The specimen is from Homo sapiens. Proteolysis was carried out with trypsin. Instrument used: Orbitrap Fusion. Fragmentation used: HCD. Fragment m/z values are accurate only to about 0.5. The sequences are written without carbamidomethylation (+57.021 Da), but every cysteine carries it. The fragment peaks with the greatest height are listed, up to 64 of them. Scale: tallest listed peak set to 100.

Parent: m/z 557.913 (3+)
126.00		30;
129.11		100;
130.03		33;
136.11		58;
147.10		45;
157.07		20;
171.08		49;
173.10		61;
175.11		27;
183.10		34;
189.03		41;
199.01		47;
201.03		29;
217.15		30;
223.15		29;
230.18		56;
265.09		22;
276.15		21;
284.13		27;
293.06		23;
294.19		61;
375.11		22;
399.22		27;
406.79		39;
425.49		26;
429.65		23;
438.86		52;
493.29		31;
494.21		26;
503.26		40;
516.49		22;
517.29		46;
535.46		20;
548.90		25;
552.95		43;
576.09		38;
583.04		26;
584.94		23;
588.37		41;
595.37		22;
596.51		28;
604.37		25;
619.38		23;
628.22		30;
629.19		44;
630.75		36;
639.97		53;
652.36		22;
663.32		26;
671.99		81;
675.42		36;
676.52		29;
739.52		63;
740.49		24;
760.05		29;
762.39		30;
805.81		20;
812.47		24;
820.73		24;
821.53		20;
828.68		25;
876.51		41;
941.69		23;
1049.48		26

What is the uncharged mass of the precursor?
1670.717 Da, where the mass equals 3 times (m/z − 1.00728).

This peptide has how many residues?
Length: 15 residues.

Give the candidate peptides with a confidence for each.
ESLSSYEHSASAEM(ox)K
Conf.: 99%
Alternative assignments: none close

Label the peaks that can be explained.
y(1)-H2O at 129.11; y(12)++ at 671.99; y(7) at 739.52; y(2) at 294.19; Y immonium at 136.11; y(8)++ at 438.86; y(1) at 147.10; y(8) at 876.51; a(2) at 189.03; y(9)++ at 503.26; y(11)++ at 628.22; b(2) at 217.15; y(7) M+1 at 740.49; y(8)+++ at 293.06; y(10)++ at 584.94; y(11)-H2O++ at 619.38; y(6) at 652.36; y(2)-H2O at 276.15

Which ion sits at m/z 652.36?
mz=652.36; ion=y(6); description=the last 6 residues (ASAEMK), charge 1+

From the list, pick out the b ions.
b2.